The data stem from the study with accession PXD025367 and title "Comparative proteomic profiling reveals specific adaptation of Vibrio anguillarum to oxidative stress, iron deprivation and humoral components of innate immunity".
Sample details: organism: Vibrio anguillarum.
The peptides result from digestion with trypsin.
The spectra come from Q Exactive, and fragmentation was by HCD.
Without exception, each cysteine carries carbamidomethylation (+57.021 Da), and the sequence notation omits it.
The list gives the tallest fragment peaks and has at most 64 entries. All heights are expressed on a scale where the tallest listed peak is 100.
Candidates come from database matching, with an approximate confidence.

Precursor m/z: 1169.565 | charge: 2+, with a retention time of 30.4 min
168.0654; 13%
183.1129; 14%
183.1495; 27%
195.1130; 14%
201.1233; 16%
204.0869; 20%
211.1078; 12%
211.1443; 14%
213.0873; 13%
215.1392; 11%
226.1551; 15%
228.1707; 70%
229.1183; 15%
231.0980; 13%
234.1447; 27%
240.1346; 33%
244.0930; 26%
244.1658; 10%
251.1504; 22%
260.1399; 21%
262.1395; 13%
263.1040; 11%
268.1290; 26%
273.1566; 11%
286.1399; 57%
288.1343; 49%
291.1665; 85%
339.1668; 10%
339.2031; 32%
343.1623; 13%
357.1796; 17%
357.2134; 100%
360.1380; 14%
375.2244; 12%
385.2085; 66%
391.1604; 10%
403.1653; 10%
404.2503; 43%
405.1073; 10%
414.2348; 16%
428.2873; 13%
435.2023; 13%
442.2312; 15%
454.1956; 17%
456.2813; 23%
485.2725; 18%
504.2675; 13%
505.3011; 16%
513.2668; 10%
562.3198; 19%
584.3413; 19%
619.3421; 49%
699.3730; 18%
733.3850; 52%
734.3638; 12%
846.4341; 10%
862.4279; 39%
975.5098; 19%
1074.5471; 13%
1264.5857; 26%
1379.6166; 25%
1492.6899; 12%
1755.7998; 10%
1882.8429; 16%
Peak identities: 201.12 [int EV-CO], 211.11 [int EV-H2O], 211.14 [b2-NH3], 215.14 [int TL], 228.17 [b2], 229.12 [int EV], 234.14 [y2], 244.09 [int EN], 263.10 [int DF], 268.13 [int EVG-H2O], 273.16 [y3-H2O], 286.14 [int EVG], 291.17 [y3], 339.17 [int IEN-H2O], 339.20 [b3-H2O], 343.16 [int VGAD], 357.18 [int IEN], 357.21 [b3], 391.16 [int GADF], 403.17 [int CEI], 404.25 [y4], 405.11 [int DCE], 414.23 [int KEVG], 428.29 [a4], 456.28 [b4], 505.30 [y5], 562.32 [y6], 584.34 [b6], 619.34 [y7], 699.37 [b7], 733.39 [y8], 846.43 [b8], 862.43 [y9], 975.51 [y10], 1074.55 [b10], 1264.59 [y12], 1379.62 [y13], 1492.69 [y14], 1882.84 [y18]
Candidate: VKEVGADFLDCEIENGGTLGSK
How sure: secure
Mods: only the fixed ones; Calculated monoisotopic mass: 2337.1158 Da; Share of listed intensity explained: 68%; Bond coverage: 17 of 21; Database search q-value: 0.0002; Neutral mass: 2337.115 Da